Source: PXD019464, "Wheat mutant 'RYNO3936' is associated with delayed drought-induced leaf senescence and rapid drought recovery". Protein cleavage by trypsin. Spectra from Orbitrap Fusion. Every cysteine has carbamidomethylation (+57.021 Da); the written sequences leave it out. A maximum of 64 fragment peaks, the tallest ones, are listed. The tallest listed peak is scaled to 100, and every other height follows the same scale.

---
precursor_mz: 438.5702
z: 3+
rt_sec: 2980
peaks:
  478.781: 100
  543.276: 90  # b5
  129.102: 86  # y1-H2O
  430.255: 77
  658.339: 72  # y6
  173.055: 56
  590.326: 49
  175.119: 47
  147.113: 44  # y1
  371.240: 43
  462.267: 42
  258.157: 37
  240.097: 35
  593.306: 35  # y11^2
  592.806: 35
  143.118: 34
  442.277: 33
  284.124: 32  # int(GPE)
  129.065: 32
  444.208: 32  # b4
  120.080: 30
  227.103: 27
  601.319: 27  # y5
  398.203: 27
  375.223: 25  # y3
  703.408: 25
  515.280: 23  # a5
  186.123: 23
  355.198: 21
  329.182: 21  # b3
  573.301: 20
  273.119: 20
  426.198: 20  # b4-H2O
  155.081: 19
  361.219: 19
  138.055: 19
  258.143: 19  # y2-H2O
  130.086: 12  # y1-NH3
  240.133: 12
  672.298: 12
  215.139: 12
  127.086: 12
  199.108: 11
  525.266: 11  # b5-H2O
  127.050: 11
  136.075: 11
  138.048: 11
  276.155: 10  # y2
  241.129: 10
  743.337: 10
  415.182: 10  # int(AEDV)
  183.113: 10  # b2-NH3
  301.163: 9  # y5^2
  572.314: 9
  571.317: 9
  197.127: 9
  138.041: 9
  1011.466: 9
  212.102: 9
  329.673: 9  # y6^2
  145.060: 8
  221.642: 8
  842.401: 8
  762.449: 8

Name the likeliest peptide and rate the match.
KAEDVIGPEVEK - confident, 99%

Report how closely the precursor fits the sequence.
The calculated m/z is 438.5698, so the error is +1.0 ppm.

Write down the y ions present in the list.
y1, y2, y3, y5, y6 and y11.

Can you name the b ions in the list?
b3, b4 and b5.

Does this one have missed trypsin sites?
1 missed: after K1.